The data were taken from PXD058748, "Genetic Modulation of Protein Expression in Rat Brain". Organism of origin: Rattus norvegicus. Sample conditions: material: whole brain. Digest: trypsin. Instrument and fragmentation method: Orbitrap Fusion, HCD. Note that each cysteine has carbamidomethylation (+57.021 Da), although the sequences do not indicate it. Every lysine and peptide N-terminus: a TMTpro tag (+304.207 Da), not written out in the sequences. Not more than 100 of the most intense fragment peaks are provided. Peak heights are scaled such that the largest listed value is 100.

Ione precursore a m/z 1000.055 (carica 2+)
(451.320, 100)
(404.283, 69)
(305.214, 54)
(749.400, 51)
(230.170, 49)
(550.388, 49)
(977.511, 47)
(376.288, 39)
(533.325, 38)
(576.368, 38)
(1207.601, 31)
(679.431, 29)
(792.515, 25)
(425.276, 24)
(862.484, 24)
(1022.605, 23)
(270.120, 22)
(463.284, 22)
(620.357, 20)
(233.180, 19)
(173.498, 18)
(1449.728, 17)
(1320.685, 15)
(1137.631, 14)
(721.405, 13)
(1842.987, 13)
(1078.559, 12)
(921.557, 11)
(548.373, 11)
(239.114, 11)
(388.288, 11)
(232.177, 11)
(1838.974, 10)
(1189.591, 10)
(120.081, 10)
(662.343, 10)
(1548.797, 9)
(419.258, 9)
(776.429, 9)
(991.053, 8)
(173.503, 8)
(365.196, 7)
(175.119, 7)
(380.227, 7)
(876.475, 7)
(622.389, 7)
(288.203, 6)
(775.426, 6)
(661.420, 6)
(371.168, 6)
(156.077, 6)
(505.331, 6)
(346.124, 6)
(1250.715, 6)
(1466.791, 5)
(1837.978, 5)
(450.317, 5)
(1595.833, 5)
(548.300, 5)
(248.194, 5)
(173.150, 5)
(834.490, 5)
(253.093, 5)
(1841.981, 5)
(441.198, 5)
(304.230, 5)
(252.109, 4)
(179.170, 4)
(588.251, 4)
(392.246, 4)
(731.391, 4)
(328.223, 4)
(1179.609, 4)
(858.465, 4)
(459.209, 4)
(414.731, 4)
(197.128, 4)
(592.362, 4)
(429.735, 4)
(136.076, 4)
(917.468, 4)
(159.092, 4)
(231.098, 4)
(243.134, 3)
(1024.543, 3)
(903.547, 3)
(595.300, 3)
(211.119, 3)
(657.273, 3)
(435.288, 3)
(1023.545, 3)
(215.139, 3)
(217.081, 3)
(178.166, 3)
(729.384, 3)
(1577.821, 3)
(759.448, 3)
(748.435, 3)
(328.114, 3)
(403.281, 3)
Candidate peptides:
1. VESEIDTELEVK: 99%
Elemental formula: C75[13C]14H149N15[15N]4O31 | Matched intensity: 62% | Neutral mass: 1998.095 Da | Order not shown by the fragments: none
Peaks accounted for: 215.139 -> int. EI-CO; 217.081 -> int. ES; 231.098 -> int. TE; 243.134 -> int. EI; 305.214 -> cleaved tag; 328.114 -> int. ESE-H2O; 346.124 -> int. ESE; 376.288 -> a1; 404.283 -> b1; 451.320 -> y1; 459.209 -> int. ESEI; 505.331 -> a2; 533.325 -> b2; 550.388 -> y2; 592.362 -> a3; 620.357 -> b3; 661.420 -> y3-H2O; 679.431 -> y3; 721.405 -> a4; 731.391 -> b4-H2O; 749.400 -> b4; 792.515 -> y4; 834.490 -> a5; 862.484 -> b5; 903.547 -> y5-H2O; 921.557 -> y5; 977.511 -> b6; 991.053 -> parent-H2O^2; 1022.605 -> y6; 1078.559 -> b7; 1137.631 -> y7; 1179.609 -> a8; 1189.591 -> b8-H2O; 1207.601 -> b8; 1250.715 -> y8; 1320.685 -> b9; 1449.728 -> b10; 1466.791 -> y10; 1548.797 -> b11; 1577.821 -> y11-H2O; 1595.833 -> y11